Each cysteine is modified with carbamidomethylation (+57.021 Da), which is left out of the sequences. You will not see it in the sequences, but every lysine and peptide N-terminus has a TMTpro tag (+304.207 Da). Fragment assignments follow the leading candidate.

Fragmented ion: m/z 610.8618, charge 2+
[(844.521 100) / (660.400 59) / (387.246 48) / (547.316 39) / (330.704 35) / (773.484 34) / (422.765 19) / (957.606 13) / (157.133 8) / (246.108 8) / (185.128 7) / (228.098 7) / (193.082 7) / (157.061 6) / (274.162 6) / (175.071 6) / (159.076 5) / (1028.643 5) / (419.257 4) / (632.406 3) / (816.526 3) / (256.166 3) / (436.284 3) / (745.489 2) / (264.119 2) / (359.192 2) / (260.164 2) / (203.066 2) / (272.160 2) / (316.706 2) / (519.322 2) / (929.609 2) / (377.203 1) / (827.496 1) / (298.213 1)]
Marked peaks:
y2 +SS 193.082
y3 +A 264.119
y4 +I 377.203
b1 +N 419.257
b2 +Q 547.316
b3 +L 660.400
b4 +L 773.484
b5 +A 844.521
b6 +I 957.606
b7 +A 1028.643
y2-H2O 175.071
y3-H2O 246.108
y4-H2O 359.192
b5-NH3 827.496
a2 519.322
a3 632.406
a4 745.489
a5 816.526
a6 929.609
int. LA-CO 157.133
int. AS 159.076
int. LA 185.128
int. AIA 256.166
int. IAS 272.160
int. LLA 298.213
Peptide: NQLLAIASS
Est. probability: 99%
Molecular formula: C47[13C]7H94N12[15N]2O17 | Theoretical neutral mass: 1219.7097 Da | Precursor mass error: -0.5 ppm | Explained intensity: 71% | From protein: Propionyl-CoA carboxylase alpha chain, mitochondrial (Pcca, Q91ZA3)

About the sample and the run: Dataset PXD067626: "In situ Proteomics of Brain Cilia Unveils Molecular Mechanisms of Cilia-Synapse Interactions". The biological source of the sample is Mus musculus. The sample: extract: streptavidin-enriched biotinylated proteins; fraction: fraction 7. Proteolysis was carried out with trypsin. Fragmentation used: HCD.